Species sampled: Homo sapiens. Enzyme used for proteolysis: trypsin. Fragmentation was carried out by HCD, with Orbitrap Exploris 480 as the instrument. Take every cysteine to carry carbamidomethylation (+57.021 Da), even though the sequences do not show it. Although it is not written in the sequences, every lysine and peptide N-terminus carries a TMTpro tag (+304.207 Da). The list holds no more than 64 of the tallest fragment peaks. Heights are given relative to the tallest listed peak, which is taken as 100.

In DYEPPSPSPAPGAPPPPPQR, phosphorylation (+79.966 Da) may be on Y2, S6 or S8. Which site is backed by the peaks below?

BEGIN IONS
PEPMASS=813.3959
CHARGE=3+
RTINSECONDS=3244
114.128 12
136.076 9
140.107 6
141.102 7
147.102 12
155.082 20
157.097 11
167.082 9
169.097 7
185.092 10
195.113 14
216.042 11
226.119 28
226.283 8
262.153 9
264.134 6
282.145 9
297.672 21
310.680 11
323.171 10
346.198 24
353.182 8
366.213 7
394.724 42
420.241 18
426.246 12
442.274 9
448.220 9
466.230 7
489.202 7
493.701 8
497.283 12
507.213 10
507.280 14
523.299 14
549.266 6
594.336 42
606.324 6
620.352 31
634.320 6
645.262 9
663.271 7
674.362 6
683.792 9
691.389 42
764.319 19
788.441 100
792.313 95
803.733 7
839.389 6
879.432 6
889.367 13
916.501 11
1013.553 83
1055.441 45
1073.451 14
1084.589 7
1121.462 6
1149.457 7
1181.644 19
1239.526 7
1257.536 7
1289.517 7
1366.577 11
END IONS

Y2, not S6, is consistent with b(2) at 663.271, b(3) at 792.313 and b(4) at 889.367. It is Y2, and not S8, that fits b(3) at 792.313, b(4) at 889.367 and b(6) at 1073.451. Y2 bears the modification, and the peptide is DY[Phospho]EPPSPSPAPGAPPPPPQR.

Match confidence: 0.99
Fragment annotation: 136.08 imm Y; 141.10 internal-PA-CO; 155.08 internal-PG; 157.10 internal-PS-CO; 167.08 internal-PS-H2O; 169.10 internal-PA; 185.09 internal-PS; 195.11 internal-PP; 216.04 imm Y(ph); 226.12 internal-PQ; 264.13 internal-PPS-H2O; 282.15 internal-PPS; 297.67 y(5)++; 323.17 internal-PPQ; 346.20 y(6)++; 353.18 internal-PSPA; 394.72 y(7)++; 420.24 b(1); 466.23 internal-PPSPS; 497.28 y(4); 507.28 y(10)++; 594.34 y(5); 645.26 b(2)-H2O; 663.27 b(2); 674.36 y(6)-NH3; 691.39 y(6); 764.32 a(3); 788.44 y(7); 792.31 b(3); 889.37 b(4); 916.50 y(9); 1013.55 y(10); 1055.44 b(6)-H2O; 1073.45 b(6); 1084.59 y(11); 1181.64 y(12); 1239.53 b(8)-H2O; 1257.54 b(8)